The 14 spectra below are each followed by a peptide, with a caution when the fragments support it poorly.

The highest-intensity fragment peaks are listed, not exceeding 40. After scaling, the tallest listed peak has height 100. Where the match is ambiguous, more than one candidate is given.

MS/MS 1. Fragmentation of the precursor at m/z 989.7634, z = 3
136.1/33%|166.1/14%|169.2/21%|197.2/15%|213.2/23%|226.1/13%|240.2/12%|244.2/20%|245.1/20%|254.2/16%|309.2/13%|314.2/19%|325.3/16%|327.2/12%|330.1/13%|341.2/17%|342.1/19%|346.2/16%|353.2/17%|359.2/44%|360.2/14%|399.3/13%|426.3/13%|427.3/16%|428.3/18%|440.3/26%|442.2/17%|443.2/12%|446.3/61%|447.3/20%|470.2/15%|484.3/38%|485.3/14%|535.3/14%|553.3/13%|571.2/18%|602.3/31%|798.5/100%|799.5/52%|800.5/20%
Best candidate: unassigned

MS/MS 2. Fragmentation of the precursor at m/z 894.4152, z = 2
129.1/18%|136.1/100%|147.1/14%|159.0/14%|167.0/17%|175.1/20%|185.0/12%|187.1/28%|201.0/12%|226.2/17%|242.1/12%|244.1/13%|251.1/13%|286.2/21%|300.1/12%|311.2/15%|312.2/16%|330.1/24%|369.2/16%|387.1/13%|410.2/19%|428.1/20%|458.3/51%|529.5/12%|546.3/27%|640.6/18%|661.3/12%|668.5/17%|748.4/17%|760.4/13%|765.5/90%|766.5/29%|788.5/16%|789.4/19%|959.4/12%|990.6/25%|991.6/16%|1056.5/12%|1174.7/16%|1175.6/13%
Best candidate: DAVTEDS(+79.97)PQPPLPSVR (95%)
Elemental formula: C73H119N20O30P
Mass error: +1.1 ppm
Protein match: TP53-binding protein 1 (Tp53bp1, P70399)
Position in protein: 816-831
Marked peaks:
129.1/18% (?)|136.1/100% (?)|147.1/14% (?)|159.0/14% (a2)|167.0/17% (?)|175.1/20% (y1)|185.0/12% (?)|187.1/28% (b2)|201.0/12% (?)|226.2/17% (?)|242.1/12% (?)|244.1/13% (?)|251.1/13% (?)|286.2/21% (b3)|300.1/12% (?)|311.2/15% (?)|312.2/16% (?)|330.1/24% (?)|369.2/16% (b4-H2O)|387.1/13% (b4)|410.2/19% (?)|428.1/20% (?)|458.3/51% (y4)|529.5/12% (?)|546.3/27% (?)|640.6/18% (?)|661.3/12% (?)|668.5/17% (y6)|748.4/17% (y7-NH3)|760.4/13% (?)|765.5/90% (y7)|766.5/29% (y7 isotope)|788.5/16% (?)|789.4/19% (?)|959.4/12% (?)|990.6/25% (y9)|991.6/16% (y9 isotope)|1056.5/12% (?)|1174.7/16% (y11-H3PO4)|1175.6/13% (y11-H3PO4 isotope)

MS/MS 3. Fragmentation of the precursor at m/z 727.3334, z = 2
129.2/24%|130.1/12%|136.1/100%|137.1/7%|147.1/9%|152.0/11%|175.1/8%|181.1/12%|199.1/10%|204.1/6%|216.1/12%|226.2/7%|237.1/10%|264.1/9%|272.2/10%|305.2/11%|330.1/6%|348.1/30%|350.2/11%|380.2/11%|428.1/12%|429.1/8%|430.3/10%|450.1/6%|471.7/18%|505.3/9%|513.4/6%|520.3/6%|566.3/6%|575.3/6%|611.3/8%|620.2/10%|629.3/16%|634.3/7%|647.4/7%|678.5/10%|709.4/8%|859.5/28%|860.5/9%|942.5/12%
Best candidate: SQPTT(+79.97)PQETVTGK (95%)
Elemental formula: C57H97N16O26P
Mass error: +1.7 ppm
Protein match: Protein piccolo (Pclo, Q9QYX7)
Position in protein: 856-868
Marked peaks:
129.2/24% (y1-H2O)|130.1/12% (?)|136.1/100% (?)|137.1/7% (?)|147.1/9% (y1)|152.0/11% (?)|175.1/8% (?)|181.1/12% (?)|199.1/10% (b2-NH3)|204.1/6% (y2)|216.1/12% (b2)|226.2/7% (?)|237.1/10% (?)|264.1/9% (?)|272.2/10% (?)|305.2/11% (y3)|330.1/6% (?)|348.1/30% (?)|350.2/11% (?)|380.2/11% (?)|428.1/12% (?)|429.1/8% (?)|430.3/10% (y8++)|450.1/6% (?)|471.7/18% (?)|505.3/9% (y5)|513.4/6% (?)|520.3/6% (?)|566.3/6% (?)|575.3/6% (?)|611.3/8% (?)|620.2/10% (y11++)|629.3/16% (?)|634.3/7% (y6)|647.4/7% (?)|678.5/10% (p-H3PO4++)|709.4/8% (?)|859.5/28% (y8)|860.5/9% (y8 isotope)|942.5/12% (y9-H3PO4)

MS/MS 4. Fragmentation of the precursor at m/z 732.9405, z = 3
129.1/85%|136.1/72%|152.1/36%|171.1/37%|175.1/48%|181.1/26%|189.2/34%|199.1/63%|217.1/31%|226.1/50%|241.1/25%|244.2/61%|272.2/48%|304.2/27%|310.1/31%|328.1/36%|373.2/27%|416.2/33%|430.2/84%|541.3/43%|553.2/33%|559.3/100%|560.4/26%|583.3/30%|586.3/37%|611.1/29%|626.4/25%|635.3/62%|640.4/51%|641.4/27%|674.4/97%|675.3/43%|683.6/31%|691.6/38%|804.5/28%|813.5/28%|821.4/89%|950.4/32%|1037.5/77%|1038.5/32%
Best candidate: ESEENETDKSEFDEGS(+79.97)ER (99%)
Elemental formula: C83H126N23O45P
Mass error: -0.9 ppm
Protein match: 17S U2 SnRNP complex component HTATSF1 (Htatsf1, Q8BGC0)
Position in protein: 589-606
Marked peaks:
129.1/85% (?)|136.1/72% (?)|152.1/36% (?)|171.1/37% (?)|175.1/48% (y1)|181.1/26% (?)|189.2/34% (a2)|199.1/63% (b2-H2O)|217.1/31% (b2)|226.1/50% (?)|241.1/25% (?)|244.2/61% (?)|272.2/48% (?)|304.2/27% (y2)|310.1/31% (?)|328.1/36% (?)|373.2/27% (y3-H3PO4)|416.2/33% (?)|430.2/84% (y4-H3PO4)|541.3/43% (?)|553.2/33% (?)|559.3/100% (y5-H3PO4 or y9-H2O++)|560.4/26% (?)|583.3/30% (?)|586.3/37% (?)|611.1/29% (?)|626.4/25% (?)|635.3/62% (?)|640.4/51% (?)|641.4/27% (?)|674.4/97% (?)|675.3/43% (?)|683.6/31% (?)|691.6/38% (?)|804.5/28% (y13++)|813.5/28% (?)|821.4/89% (?)|950.4/32% (y8-H3PO4)|1037.5/77% (?)|1038.5/32% (?)

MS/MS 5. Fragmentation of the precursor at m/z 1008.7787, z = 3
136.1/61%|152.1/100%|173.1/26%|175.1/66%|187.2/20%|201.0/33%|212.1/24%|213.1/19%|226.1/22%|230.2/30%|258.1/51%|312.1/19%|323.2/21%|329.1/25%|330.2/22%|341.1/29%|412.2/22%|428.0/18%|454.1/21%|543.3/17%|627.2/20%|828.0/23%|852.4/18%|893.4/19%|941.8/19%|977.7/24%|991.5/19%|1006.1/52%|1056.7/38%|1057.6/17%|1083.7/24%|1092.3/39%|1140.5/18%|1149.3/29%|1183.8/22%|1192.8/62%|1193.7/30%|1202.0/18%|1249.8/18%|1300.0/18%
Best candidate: AEGATLSNATGAVESTSQAGDRGS(+79.97)VSSYDR (55%); or AEGATLSNATGAVESTS(+79.97)QAGDRGSVSSYDR (10%); or AEGATLSNATGAVESTSQAGDRGSVS(+79.97)SYDR (10%); or AEGATLSNATGAVES(+79.97)TSQAGDRGSVSSYDR (10%)
The peaks do not settle the modification site.
Protein match: Protein kinase C and casein kinase substrate in neurons protein 1 (Pacsin1, Q61644)
Position in protein: 320-349
Marked peaks, assuming the first:
136.1/61% (Y immonium)|152.1/100% (?)|173.1/26% (a2)|175.1/66% (y1)|187.2/20% (?)|201.0/33% (b2)|212.1/24% (?)|213.1/19% (?)|226.1/22% (?)|230.2/30% (a3)|258.1/51% (b3)|312.1/19% (?)|323.2/21% (?)|329.1/25% (b4)|330.2/22% (?)|341.1/29% (?)|412.2/22% (b5-H2O)|428.0/18% (?)|454.1/21% (?)|543.3/17% (b6)|627.2/20% (y5)|828.0/23% (?)|852.4/18% (y8-H3PO4)|893.4/19% (y7 or b20-H2O++)|941.8/19% (y17++ or y18-H3PO4++)|977.7/24% (y19-H3PO4++)|991.5/19% (?)|1006.1/52% (y20-H3PO4++)|1056.7/38% (y21-H3PO4++)|1057.6/17% (?)|1083.7/24% (?)|1092.3/39% (y22-H3PO4++)|1140.5/18% (?)|1149.3/29% (y23-H3PO4++)|1183.8/22% (?)|1192.8/62% (y24-H3PO4++)|1193.7/30% (?)|1202.0/18% (?)|1249.8/18% (?)|1300.0/18% (y26-H3PO4++)

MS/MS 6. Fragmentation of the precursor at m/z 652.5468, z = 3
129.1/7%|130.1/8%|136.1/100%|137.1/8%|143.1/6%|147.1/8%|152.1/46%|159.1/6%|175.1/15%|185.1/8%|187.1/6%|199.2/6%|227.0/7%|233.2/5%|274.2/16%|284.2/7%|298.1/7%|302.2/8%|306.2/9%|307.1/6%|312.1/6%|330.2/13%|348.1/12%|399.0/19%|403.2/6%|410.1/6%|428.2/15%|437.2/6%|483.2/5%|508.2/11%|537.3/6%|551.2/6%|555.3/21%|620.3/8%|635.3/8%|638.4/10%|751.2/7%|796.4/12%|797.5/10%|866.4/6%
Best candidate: DWEDDSDEDMS(+79.97)NFDR (85%); or DWEDDS(+79.97)DEDMSNFDR (10%)
The peaks do not settle the modification site.
Elemental formula: C75H103N20O38PS
Mass error: -0.8 ppm
Protein match: Prostaglandin E synthase 3 (Ptges3, Q9R0Q7)
Position in protein: 108-122
Marked peaks, assuming the first:
129.1/7% (?)|130.1/8% (?)|136.1/100% (?)|137.1/8% (?)|143.1/6% (?)|147.1/8% (?)|152.1/46% (?)|159.1/6% (W immonium)|175.1/15% (y1)|185.1/8% (?)|187.1/6% (?)|199.2/6% (?)|227.0/7% (?)|233.2/5% (?)|274.2/16% (a2)|284.2/7% (b2-H2O)|298.1/7% (?)|302.2/8% (b2)|306.2/9% (?)|307.1/6% (?)|312.1/6% (?)|330.2/13% (?)|348.1/12% (?)|399.0/19% (?)|403.2/6% (a3)|410.1/6% (?)|428.2/15% (?)|437.2/6% (y3)|483.2/5% (?)|508.2/11% (?)|537.3/6% (?)|551.2/6% (y4)|555.3/21% (?)|620.3/8% (?)|635.3/8% (?)|638.4/10% (?)|751.2/7% (?)|796.4/12% (?)|797.5/10% (?)|866.4/6% (y7-H3PO4)

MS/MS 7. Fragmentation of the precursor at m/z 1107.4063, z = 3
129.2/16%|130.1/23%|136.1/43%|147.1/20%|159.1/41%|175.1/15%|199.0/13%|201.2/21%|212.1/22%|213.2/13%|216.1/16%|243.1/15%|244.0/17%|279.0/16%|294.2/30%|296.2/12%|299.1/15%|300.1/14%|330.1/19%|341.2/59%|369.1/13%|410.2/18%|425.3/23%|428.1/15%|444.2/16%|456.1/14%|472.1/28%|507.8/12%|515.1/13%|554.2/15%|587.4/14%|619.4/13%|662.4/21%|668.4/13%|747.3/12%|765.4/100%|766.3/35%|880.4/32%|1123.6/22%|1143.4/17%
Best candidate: no peptide assigned

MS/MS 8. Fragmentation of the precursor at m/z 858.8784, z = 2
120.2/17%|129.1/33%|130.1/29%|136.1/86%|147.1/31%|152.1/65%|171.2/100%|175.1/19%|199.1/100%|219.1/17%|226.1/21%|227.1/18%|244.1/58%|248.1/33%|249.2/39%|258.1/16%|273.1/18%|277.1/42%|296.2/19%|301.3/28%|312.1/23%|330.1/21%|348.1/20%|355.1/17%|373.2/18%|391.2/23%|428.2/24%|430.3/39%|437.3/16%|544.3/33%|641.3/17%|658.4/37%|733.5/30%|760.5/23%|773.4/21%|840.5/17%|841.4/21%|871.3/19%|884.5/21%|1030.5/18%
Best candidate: VVFENEQDNNS(+79.97)LTK (95%)
Elemental formula: C69H110N19O30P
Mass error: +1.1 ppm
Protein match: Bridge-like lipid transfer protein family member 1 (Bltp1, A2AAE1)
Position in protein: 2745-2758
Marked peaks:
120.2/17% (F immonium)|129.1/33% (y1-H2O)|130.1/29% (?)|136.1/86% (?)|147.1/31% (y1)|152.1/65% (?)|171.2/100% (a2)|175.1/19% (?)|199.1/100% (b2)|219.1/17% (?)|226.1/21% (?)|227.1/18% (?)|244.1/58% (?)|248.1/33% (y2)|249.2/39% (?)|258.1/16% (?)|273.1/18% (?)|277.1/42% (?)|296.2/19% (?)|301.3/28% (?)|312.1/23% (?)|330.1/21% (?)|348.1/20% (?)|355.1/17% (?)|373.2/18% (?)|391.2/23% (?)|428.2/24% (?)|430.3/39% (y4-H3PO4)|437.3/16% (?)|544.3/33% (y5-H3PO4)|641.3/17% (?)|658.4/37% (y6-H3PO4)|733.5/30% (?)|760.5/23% (?)|773.4/21% (y7-H3PO4)|840.5/17% (?)|841.4/21% (?)|871.3/19% (y7)|884.5/21% (?)|1030.5/18% (y9-H3PO4)

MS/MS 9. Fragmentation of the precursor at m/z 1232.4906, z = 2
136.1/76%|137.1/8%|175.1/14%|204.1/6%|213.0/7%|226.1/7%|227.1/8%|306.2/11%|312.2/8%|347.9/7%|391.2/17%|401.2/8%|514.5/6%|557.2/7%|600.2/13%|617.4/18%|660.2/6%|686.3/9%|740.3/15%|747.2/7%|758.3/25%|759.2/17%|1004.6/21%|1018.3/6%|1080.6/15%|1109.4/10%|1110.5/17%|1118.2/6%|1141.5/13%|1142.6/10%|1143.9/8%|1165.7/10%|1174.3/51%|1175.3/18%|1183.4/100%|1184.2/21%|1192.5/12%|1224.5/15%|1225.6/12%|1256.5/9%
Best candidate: ELDREDKAS(+79.97)DDEMMTPESER picked at isotope +1 (95%)
Elemental formula: C93H152N27O45PS2
Protein match: Zinc finger and BTB domain-containing protein 18 (Zbtb18, Q9WUK6)
Position in protein: 325-344
Marked peaks:
136.1/76% (?)|137.1/8% (?)|175.1/14% (y1)|204.1/6% (?)|213.0/7% (?)|226.1/7% (b2-NH3)|227.1/8% (?)|306.2/11% (?)|312.2/8% (?)|347.9/7% (?)|391.2/17% (y3)|401.2/8% (?)|514.5/6% (?)|557.2/7% (?)|600.2/13% (y5-NH3)|617.4/18% (y5)|660.2/6% (?)|686.3/9% (?)|740.3/15% (b6-H2O)|747.2/7% (?)|758.3/25% (b6)|759.2/17% (?)|1004.6/21% (y17-H3PO4++)|1018.3/6% (?)|1080.6/15% (b18++)|1109.4/10% (y9)|1110.5/17% (?)|1118.2/6% (?)|1141.5/13% (b10-H3PO4)|1142.6/10% (b10-H3PO4 isotope)|1143.9/8% (?)|1165.7/10% (?)|1174.3/51% (?)|1175.3/18% (?)|1183.4/100% (p-H3PO4++)|1184.2/21% (?)|1192.5/12% (?)|1224.5/15% (y10)|1225.6/12% (y10 isotope)|1256.5/9% (b11-H3PO4)

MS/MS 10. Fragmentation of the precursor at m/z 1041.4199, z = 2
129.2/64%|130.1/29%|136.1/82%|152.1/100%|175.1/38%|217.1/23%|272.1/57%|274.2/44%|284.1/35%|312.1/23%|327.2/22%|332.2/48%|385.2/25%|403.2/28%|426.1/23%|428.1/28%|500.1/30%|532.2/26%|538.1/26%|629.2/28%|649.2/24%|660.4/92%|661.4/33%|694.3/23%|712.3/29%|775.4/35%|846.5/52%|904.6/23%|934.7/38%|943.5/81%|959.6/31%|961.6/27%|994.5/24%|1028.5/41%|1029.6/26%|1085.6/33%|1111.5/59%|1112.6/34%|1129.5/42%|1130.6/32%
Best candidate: TDDVS(+79.97)EKTS(+79.97)LADQEEVR (80%); or TDDVS(+79.97)EKT(+79.97)SLADQEEVR (20%)
The peaks do not settle the modification site.
Protein match: Phospholipid-transporting ATPase IA (Atp8a1, P70704)
Position in protein: 21-37
Marked peaks, assuming the first:
129.2/64% (?)|130.1/29% (?)|136.1/82% (?)|152.1/100% (?)|175.1/38% (y1)|217.1/23% (b2)|272.1/57% (?)|274.2/44% (y2)|284.1/35% (?)|312.1/23% (?)|327.2/22% (?)|332.2/48% (b3)|385.2/25% (y3-H2O)|403.2/28% (y3 or a4)|426.1/23% (?)|428.1/28% (?)|500.1/30% (b5-H3PO4)|532.2/26% (y4)|538.1/26% (?)|629.2/28% (b6-H3PO4)|649.2/24% (?)|660.4/92% (y5)|661.4/33% (y5 isotope)|694.3/23% (?)|712.3/29% (?)|775.4/35% (y6)|846.5/52% (y7)|904.6/23% (?)|934.7/38% (?)|943.5/81% (?)|959.6/31% (y8)|961.6/27% (?)|994.5/24% (?)|1028.5/41% (y9-H3PO4)|1029.6/26% (y9-H3PO4 isotope)|1085.6/33% (?)|1111.5/59% (?)|1112.6/34% (?)|1129.5/42% (y10-H3PO4)|1130.6/32% (y10-H3PO4 isotope)

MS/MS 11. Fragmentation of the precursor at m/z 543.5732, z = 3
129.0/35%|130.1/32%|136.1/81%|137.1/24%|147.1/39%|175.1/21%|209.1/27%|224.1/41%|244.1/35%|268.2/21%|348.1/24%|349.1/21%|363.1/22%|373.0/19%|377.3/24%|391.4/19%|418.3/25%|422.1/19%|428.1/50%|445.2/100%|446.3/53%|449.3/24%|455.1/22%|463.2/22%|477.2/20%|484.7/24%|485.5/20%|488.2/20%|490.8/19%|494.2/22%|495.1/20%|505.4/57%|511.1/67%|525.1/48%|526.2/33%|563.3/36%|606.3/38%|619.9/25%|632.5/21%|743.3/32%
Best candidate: SPTHAS(+79.97)PQHTQTEK (75%); or S(+79.97)PTHASPQHTQTEK (20%)
The peaks do not settle the modification site.
Protein match: Bridge-like lipid transfer protein family member 3B (Bltp3b, A2RSJ4)
Position in protein: 418-431
Marked peaks, assuming the first:
129.0/35% (y1-H2O)|130.1/32% (?)|136.1/81% (?)|137.1/24% (?)|147.1/39% (y1)|175.1/21% (?)|209.1/27% (?)|224.1/41% (?)|244.1/35% (?)|268.2/21% (b3-H2O)|348.1/24% (?)|349.1/21% (?)|363.1/22% (?)|373.0/19% (?)|377.3/24% (y3)|391.4/19% (?)|418.3/25% (b11+++)|422.1/19% (?)|428.1/50% (?)|445.2/100% (?)|446.3/53% (?)|449.3/24% (?)|455.1/22% (?)|463.2/22% (b9-H3PO4++)|477.2/20% (?)|484.7/24% (y8++)|485.5/20% (?)|488.2/20% (y4-NH3)|490.8/19% (?)|494.2/22% (b5)|495.1/20% (?)|505.4/57% (y4)|511.1/67% (p-H3PO4+++)|525.1/48% (?)|526.2/33% (?)|563.3/36% (?)|606.3/38% (y5)|619.9/25% (?)|632.5/21% (?)|743.3/32% (y6)

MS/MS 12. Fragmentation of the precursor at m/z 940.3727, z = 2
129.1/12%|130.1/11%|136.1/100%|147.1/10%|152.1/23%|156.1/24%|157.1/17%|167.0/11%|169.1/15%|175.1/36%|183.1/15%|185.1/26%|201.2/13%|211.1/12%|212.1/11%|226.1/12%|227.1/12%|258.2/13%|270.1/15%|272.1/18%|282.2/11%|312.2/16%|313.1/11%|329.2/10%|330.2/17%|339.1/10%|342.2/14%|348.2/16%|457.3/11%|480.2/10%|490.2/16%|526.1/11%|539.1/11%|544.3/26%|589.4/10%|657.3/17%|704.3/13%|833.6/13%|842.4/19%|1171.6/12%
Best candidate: unidentified

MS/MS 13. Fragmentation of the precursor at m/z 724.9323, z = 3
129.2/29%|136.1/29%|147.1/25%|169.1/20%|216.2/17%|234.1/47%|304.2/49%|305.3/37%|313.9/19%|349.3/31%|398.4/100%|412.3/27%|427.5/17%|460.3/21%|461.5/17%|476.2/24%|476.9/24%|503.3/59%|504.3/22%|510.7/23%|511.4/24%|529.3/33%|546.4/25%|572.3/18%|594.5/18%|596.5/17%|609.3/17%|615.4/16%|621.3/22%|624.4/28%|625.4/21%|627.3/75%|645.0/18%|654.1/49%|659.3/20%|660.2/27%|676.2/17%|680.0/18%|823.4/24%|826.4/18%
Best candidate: S(+79.97)PHRS(+79.97)PVQS(+79.97)AESS(+79.97)PTASK (80%); or S(+79.97)PHRS(+79.97)PVQS(+79.97)AES(+79.97)SPTASK (10%); or S(+79.97)PHRS(+79.97)PVQSAES(+79.97)S(+79.97)PTASK (10%)
The peaks do not settle the modification site.
Protein match: Testis-expressed protein 2 (Tex2, Q6ZPJ0)
Position in protein: 791-808
Marked peaks, assuming the first:
129.2/29% (y1-H2O)|136.1/29% (?)|147.1/25% (y1)|169.1/20% (?)|216.2/17% (y2-H2O)|234.1/47% (y2)|304.2/49% (b3-H3PO4)|305.3/37% (?)|313.9/19% (?)|349.3/31% (?)|398.4/100% (?)|412.3/27% (?)|427.5/17% (?)|460.3/21% (b4-H3PO4)|461.5/17% (?)|476.2/24% (b8-H3PO4++)|476.9/24% (?)|503.3/59% (y5)|504.3/22% (y5 isotope)|510.7/23% (?)|511.4/24% (?)|529.3/33% (?)|546.4/25% (?)|572.3/18% (y6-H3PO4)|594.5/18% (?)|596.5/17% (?)|609.3/17% (?)|615.4/16% (?)|621.3/22% (?)|624.4/28% (?)|625.4/21% (?)|627.3/75% (?)|645.0/18% (?)|654.1/49% (?)|659.3/20% (y7-H3PO4)|660.2/27% (?)|676.2/17% (?)|680.0/18% (?)|823.4/24% (b7-H3PO4)|826.4/18% (?)

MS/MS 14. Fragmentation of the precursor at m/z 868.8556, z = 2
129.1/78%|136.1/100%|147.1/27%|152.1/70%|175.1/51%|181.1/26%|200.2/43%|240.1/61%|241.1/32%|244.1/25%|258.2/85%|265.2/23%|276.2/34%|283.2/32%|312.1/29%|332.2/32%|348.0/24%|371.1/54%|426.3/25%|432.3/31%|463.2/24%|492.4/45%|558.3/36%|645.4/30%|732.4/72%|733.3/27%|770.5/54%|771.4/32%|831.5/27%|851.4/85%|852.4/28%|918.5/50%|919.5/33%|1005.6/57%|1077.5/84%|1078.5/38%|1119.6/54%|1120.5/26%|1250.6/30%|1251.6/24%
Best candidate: EQMMNSSVSSGS(+79.97)GSLR (75%); or EQMMNSSVSS(+79.97)GSGSLR (15%)
The peaks do not settle the modification site.
Protein match: Disks large homolog 1 (Dlg1, Q811D0)
Position in protein: 562-577
Marked peaks, assuming the first:
129.1/78% (?)|136.1/100% (?)|147.1/27% (?)|152.1/70% (?)|175.1/51% (y1)|181.1/26% (?)|200.2/43% (?)|240.1/61% (b2-H2O)|241.1/32% (?)|244.1/25% (?)|258.2/85% (b2)|265.2/23% (?)|276.2/34% (?)|283.2/32% (?)|312.1/29% (?)|332.2/32% (?)|348.0/24% (?)|371.1/54% (b3-H2O)|426.3/25% (?)|432.3/31% (y4)|463.2/24% (?)|492.4/45% (?)|558.3/36% (y6-H3PO4)|645.4/30% (y7-H3PO4)|732.4/72% (y8-H3PO4)|733.3/27% (y8-H3PO4 isotope)|770.5/54% (?)|771.4/32% (?)|831.5/27% (y9-H3PO4)|851.4/85% (?)|852.4/28% (?)|918.5/50% (y10-H3PO4)|919.5/33% (y10-H3PO4 isotope)|1005.6/57% (y11-H3PO4)|1077.5/84% (?)|1078.5/38% (?)|1119.6/54% (y12-H3PO4)|1120.5/26% (?)|1250.6/30% (y13-H3PO4)|1251.6/24% (y13-H3PO4 isotope)

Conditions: The sample was prepared from Mus musculus. For these measurements the instrument was Orbitrap Fusion Lumos. The fragment scans are low resolution (about ±0.5 m/z).